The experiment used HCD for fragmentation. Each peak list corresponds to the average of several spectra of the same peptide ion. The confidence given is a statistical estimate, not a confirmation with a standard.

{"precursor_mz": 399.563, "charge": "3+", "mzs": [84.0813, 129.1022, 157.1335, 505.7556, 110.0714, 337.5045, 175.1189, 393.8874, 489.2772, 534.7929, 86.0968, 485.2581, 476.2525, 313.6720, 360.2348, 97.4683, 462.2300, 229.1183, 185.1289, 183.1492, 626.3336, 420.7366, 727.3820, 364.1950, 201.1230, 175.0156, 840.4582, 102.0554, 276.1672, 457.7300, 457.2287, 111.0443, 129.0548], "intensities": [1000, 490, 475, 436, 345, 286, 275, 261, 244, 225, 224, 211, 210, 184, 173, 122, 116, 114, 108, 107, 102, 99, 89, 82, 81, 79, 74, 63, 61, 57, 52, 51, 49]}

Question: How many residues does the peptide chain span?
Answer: It has 10 residues.

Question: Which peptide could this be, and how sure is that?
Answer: KVELTHEGKR [secure]

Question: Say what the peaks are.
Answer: 84.08 [imm(K-NH3)]; 110.07 [imm(H)]; 175.12 [y1]; 393.89 [parent-NH3³⁺]; 489.28 [y4]; 534.79 [y9²⁺]; 86.10 [imm(L/I)]; 485.26 [y8²⁺]; 476.25 [y8-H2O²⁺]; 313.67 [y5²⁺]; 360.23 [y3]; 229.12 [VE internal]; 626.33 [y5]; 420.74 [y7²⁺]; 727.38 [y6]; 364.20 [y6²⁺]; 201.12 [VE-CO internal]; 102.06 [imm(E)]